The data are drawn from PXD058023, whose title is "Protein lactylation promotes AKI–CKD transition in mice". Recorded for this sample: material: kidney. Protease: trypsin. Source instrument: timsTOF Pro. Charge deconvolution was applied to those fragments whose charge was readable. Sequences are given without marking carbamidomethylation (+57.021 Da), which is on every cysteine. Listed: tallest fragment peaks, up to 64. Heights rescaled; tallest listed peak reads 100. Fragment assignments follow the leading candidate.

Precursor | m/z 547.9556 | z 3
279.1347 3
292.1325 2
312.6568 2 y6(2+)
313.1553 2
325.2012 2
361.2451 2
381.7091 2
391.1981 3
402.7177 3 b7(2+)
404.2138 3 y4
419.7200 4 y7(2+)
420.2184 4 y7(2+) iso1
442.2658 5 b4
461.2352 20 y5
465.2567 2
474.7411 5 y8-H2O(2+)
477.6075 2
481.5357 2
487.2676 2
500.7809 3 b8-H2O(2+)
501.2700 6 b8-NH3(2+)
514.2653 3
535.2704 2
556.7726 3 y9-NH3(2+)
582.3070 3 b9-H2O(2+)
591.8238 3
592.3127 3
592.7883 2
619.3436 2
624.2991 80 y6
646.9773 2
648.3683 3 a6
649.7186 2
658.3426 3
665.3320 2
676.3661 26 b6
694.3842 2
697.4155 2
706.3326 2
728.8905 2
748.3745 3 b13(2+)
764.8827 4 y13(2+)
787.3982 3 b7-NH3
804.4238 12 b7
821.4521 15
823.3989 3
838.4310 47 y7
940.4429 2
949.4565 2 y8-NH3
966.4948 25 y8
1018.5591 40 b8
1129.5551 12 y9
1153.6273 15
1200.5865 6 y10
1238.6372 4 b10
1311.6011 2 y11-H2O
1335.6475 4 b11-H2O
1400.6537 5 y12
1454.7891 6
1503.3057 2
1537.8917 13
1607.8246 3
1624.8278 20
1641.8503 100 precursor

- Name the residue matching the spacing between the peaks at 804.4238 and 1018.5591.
  Measured gap 214.1353 versus residue mass 214.1317: a match to lysine (K) with hydroxyisobutyrylation.

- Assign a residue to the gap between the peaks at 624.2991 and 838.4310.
  gap=214.1319; residue=lysine (K) with hydroxyisobutyrylation; residue mass=214.1317

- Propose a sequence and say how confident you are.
  LKAEAYQK[hydroxyisobutyryl]YGDAAK
Match confidence: 90%
Competing matches: none close